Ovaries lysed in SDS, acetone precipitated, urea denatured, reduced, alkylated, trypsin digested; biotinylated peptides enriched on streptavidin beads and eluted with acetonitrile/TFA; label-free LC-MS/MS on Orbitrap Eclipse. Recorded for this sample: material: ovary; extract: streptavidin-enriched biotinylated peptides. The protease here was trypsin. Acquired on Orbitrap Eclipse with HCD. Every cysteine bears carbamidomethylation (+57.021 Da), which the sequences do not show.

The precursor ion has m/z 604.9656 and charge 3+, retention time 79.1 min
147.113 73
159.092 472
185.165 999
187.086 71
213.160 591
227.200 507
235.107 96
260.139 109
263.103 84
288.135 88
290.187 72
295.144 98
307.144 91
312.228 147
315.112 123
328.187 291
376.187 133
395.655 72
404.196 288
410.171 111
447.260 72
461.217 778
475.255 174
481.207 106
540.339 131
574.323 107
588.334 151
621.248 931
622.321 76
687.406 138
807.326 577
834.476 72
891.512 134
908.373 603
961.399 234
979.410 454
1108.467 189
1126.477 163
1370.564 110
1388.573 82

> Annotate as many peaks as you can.
147.113 [y1] | 307.144 [y2] | 404.196 [y3] | 461.217 [y4] | 621.248 [y5] | 807.326 [y6] | 908.373 [y7] | 979.410 [y8] | 1126.477 [y9] | 1388.573 [y11] | 213.160 [b2] | 312.228 [b3] | 540.339 [b5] | 687.406 [b6] | 834.476 [b7] | 395.655 [y6-NH3++] | 961.399 [y8-H2O] | 481.207 [y8-H2O++] | 1108.467 [y9-H2O] | 1370.564 [y11-H2O] | 185.165 [a2] | 235.107 [internal DF-CO] | 260.139 [internal TW-CO] | 263.103 [internal DF] | 288.135 [internal TW] | 295.144 [internal FF] | 315.112 [internal CGP] | 328.187 [internal VLD] | 376.187 [internal LDF] | 410.171 [internal DFF] | 475.255 [internal VLDF] | 159.092 [imm(W)]

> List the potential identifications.
LVVLDFFATWCGPCK, probability 0.99

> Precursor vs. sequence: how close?
Computed m/z 604.9652, giving +0.6 ppm error.